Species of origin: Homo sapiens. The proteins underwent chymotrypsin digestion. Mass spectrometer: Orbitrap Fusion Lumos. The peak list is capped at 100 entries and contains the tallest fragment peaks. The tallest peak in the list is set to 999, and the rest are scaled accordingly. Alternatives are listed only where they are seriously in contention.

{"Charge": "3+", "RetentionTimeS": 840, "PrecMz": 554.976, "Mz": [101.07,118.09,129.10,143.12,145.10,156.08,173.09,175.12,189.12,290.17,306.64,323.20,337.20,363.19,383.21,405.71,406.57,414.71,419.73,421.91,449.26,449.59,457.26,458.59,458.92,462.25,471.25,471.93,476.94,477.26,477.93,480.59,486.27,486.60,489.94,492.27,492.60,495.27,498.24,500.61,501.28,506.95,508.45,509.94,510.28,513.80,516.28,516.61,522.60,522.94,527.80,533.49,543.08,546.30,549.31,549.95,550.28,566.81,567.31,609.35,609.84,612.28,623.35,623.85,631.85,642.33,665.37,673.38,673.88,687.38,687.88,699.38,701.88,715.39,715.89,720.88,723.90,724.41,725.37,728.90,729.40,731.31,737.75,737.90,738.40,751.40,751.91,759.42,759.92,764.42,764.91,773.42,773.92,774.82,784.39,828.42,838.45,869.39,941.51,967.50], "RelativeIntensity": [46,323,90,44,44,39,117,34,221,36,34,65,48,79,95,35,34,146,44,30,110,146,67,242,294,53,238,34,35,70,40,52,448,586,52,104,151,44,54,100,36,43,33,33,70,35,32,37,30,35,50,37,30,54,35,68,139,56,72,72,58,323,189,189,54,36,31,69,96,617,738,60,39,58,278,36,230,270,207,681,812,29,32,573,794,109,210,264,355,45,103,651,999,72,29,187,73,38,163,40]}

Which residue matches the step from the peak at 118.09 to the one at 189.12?
It works out to 71.03, which fits alanine (A) (residue mass 71.04).

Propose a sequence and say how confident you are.
SKRSTISSREIQTAV, 0.99

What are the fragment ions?
118.09: y1, 189.12: y2, 290.17: y3, 337.20: b6²⁺, 566.81: b10²⁺, 623.35: b11²⁺, 687.38: b12²⁺, 737.90: b13²⁺, 773.42: b14²⁺, 715.39: y13-H2O²⁺, 715.89: y13-NH3²⁺, 728.90: b13-H2O²⁺, 729.40: b13-NH3²⁺, 764.42: b14-H2O²⁺, 764.91: b14-NH3²⁺, 549.31: precursor-NH3³⁺, 486.27: internal-SREI, 101.07: imm Q, 567.31: b10²⁺ isotope, 623.85: b11²⁺ isotope, 687.88: b12²⁺ isotope, 738.40: b13²⁺ isotope, 773.92: b14²⁺ isotope

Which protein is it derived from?
Histone H2B type 1-A (H2BC1, Q96A08), residues 86 to 100.